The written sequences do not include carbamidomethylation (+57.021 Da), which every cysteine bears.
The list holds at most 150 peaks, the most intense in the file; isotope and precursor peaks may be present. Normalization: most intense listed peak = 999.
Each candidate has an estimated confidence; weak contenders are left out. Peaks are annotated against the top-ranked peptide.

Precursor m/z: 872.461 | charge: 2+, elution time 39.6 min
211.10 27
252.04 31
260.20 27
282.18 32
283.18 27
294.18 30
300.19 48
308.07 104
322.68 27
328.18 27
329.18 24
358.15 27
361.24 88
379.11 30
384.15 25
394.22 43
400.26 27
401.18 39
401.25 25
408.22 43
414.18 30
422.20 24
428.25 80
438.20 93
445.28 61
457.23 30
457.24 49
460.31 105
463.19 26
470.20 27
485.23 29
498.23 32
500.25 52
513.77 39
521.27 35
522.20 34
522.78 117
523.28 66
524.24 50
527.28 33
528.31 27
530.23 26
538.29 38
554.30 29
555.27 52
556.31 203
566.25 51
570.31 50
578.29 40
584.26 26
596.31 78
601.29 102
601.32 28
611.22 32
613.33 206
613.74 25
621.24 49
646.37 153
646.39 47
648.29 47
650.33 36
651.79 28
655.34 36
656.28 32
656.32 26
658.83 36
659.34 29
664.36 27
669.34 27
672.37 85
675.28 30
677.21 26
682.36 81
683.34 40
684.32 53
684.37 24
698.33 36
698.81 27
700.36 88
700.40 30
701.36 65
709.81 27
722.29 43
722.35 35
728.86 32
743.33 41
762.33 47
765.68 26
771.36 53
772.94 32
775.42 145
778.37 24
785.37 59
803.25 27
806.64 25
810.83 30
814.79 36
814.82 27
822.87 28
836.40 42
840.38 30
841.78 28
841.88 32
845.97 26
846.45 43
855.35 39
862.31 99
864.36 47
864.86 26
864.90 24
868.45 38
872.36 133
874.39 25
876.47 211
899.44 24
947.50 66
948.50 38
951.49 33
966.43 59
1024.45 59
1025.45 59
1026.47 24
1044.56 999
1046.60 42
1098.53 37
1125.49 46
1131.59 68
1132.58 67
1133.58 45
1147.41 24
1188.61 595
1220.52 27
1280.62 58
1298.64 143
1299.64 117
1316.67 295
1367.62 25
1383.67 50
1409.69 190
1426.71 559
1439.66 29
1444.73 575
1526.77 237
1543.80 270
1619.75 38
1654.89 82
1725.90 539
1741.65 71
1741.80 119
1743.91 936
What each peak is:
| m/z | ion |
|---|---|
| 260.20 | y2 |
| 300.19 | b3 |
| 361.24 | y3 |
| 400.26 | a4 |
| 401.18 | int. QQGS |
| 428.25 | b4 |
| 457.24 | int. TVQQ |
| 460.31 | y4 |
| 513.77 | y10-H2O^2 |
| 522.78 | y10^2 |
| 523.28 | y10^2 iso1 |
| 528.31 | a5 |
| 538.29 | b5-H2O |
| 556.31 | b5 |
| 613.33 | b6 |
| 646.37 | y6 |
| 650.33 | y13-NH3^2 |
| 658.83 | y13^2 |
| 672.37 | a7 |
| 682.36 | b7-H2O |
| 683.34 | b7-NH3 |
| 700.36 | b7 |
| 701.36 | b7 iso1 |
| 775.42 | y7 |
| 868.45 | b9 |
| 876.47 | y8 |
| 947.50 | y9 |
| 948.50 | y9 iso1 |
| 951.49 | b10-H2O |
| 1044.56 | y10 |
| 1098.53 | b11 |
| 1131.59 | y11 |
| 1188.61 | y12 |
| 1298.64 | y13-H2O |
| 1299.64 | y13-H2O iso1 |
| 1316.67 | y13 |
| 1383.67 | b14 |
| 1426.71 | y14-H2O |
| 1444.73 | y14 |
| 1526.77 | y15-NH3 |
| 1543.80 | y15 |
| 1743.91 | prec |
Sequence: VTVQQGSPATEGEVTLK, secure
Formula: C74H126N20O28
Monoisotopic mass: 1742.9050 Da
Matched intensity: 59%
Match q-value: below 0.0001
Neutral mass: 1742.907 Da

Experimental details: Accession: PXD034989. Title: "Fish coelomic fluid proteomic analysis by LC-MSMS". Cleavage enzyme: trypsin. These spectra were measured on timsTOF Pro.